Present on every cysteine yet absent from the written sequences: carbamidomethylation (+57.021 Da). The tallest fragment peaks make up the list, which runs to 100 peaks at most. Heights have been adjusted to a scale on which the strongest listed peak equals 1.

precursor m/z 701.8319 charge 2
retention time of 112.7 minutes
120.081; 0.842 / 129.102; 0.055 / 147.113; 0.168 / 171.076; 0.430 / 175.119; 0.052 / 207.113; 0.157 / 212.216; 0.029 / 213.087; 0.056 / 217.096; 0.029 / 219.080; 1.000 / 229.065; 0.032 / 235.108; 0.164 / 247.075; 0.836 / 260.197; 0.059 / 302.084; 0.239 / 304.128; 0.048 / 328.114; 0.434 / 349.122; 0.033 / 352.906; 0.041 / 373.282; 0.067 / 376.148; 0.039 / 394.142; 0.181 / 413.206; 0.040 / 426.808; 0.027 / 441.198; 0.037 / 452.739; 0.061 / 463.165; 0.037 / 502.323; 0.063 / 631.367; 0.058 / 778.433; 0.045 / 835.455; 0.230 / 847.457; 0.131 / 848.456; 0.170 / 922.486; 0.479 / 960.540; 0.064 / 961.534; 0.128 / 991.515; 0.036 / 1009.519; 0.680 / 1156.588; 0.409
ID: DMFSSGFEELLK
Probability: 99%
PTMs: none | Monoisotopic mass: 1401.6486 Da | Share of listed intensity explained: 74% | Backbone bonds with an ion: 10 of 11 | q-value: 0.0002 | Neutral mass: 1401.649 Da | Order not fixed by the main ion series: D1-M2
Peak labels:
- y1, 147.113
- y2, 260.197
- y3, 373.282
- y4, 502.323
- y5, 631.367
- y6, 778.433
- y7, 835.455
- y8, 922.486
- y9, 1009.519
- y10, 1156.588
- b2, 247.075
- b3, 394.142
- y1-H2O, 129.102
- y8-H2O^2, 452.739
- y9-H2O, 991.515
- b2-H2O, 229.065
- b4-H2O, 463.165
- a2, 219.080
- int FS-CO, 207.113
- int FS-H2O, 217.096
- int FS, 235.108
- Imm-F, 120.081

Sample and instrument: The sample comes from Arabidopsis thaliana. Experimental condition: strain: Columbia-0; genotype: wild type. The digesting enzyme was trypsin. How were the spectra acquired? On Q Exactive HF, using HCD.